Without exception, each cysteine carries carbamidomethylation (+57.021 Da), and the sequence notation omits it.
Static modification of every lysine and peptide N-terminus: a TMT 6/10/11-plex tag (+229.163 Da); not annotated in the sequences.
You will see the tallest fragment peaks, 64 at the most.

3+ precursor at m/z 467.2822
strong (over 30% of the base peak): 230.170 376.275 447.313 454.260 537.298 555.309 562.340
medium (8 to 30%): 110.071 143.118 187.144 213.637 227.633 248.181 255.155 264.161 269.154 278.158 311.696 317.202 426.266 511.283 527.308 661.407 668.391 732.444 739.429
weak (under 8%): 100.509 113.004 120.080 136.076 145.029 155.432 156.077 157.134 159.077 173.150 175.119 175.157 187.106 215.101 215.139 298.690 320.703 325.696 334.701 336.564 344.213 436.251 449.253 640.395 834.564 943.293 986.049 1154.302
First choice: SHTLAVDAK
Certainty: almost certain
Monoisotopic mass: 1398.8237 Da; Mass error: +0.8 ppm; Intensity explained: 80%; Species: Homo sapiens; Observed mass: 1398.825 Da; Cleavage: one end was not made by the enzyme; Residues the ladder does not order: none
Marked peaks: 447.313 is y2, 562.340 is y3, 454.260 is b2, 230.170 is cleaved tag, 376.275 is y1, 555.309 is b3, 537.298 is b3-H2O, 278.158 is b3++, 661.407 is y4, 269.154 is b3-H2O++, 732.444 is y5, 110.071 is imm H, 317.202 is b1, 739.429 is b5, 227.633 is b2++, 426.266 is a2, 187.144 is internal TL-CO, 527.308 is a3, 668.391 is b4, 334.701 is b4++, 215.139 is internal TL, 436.251 is b2-H2O, 215.101 is internal VD, 640.395 is a4, 187.106 is internal VD-CO, 325.696 is b4-H2O++

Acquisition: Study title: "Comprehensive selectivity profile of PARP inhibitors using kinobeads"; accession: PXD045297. Sample: Homo sapiens. Proteolysis: trypsin.